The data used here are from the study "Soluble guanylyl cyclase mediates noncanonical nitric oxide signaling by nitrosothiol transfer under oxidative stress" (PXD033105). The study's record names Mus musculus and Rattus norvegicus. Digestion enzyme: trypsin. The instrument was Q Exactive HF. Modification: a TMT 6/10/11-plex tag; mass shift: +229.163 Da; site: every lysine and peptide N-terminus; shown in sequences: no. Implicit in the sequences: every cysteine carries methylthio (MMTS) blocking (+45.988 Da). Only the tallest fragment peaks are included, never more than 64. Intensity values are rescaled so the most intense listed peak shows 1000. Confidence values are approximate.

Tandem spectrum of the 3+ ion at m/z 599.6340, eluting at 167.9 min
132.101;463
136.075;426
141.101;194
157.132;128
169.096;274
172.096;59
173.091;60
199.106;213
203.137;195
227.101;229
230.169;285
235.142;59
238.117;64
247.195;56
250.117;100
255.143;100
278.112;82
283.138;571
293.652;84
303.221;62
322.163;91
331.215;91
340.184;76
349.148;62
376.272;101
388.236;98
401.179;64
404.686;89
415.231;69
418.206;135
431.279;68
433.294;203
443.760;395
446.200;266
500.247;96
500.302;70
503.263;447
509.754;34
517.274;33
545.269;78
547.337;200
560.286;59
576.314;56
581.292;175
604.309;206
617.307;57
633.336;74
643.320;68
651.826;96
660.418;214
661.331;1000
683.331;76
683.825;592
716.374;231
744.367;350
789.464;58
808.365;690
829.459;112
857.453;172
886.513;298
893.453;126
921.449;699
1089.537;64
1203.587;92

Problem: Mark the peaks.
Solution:
- y1, 132.101
- Imm-Y, 136.075
- y2, 203.137
- tag ion, 230.169
- internal PAN, 283.138
- a1, 303.221
- b1, 331.215
- internal ANY, 349.148
- b2, 388.236
- internal PANY, 446.200
- b3, 503.263
- internal PANYV, 545.269
- a4, 576.314
- b4, 604.309
- a5, 633.336
- b5-H2O, 643.320
- b5, 661.331
- b6-CH4SO, 744.367
- b6, 808.365
- b7-CH4SO, 857.453
- a7, 893.453
- b7, 921.449
- b9, 1089.537
- b10, 1203.587

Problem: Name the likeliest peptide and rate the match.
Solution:
* TGDTGM(+15.99)LPANYVEAI (very high, 99%)

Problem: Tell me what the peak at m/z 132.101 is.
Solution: Peak at m/z 132.101, assigned y1: the last residue (I), charge 1+.

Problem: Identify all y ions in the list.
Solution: y1 and y2.

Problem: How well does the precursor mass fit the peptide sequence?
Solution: The theoretical m/z is 599.6361, which gives an error of -3.5 ppm.

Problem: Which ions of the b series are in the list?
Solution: b1, b2, b3, b4, b5, b6, b7, b9 and b10.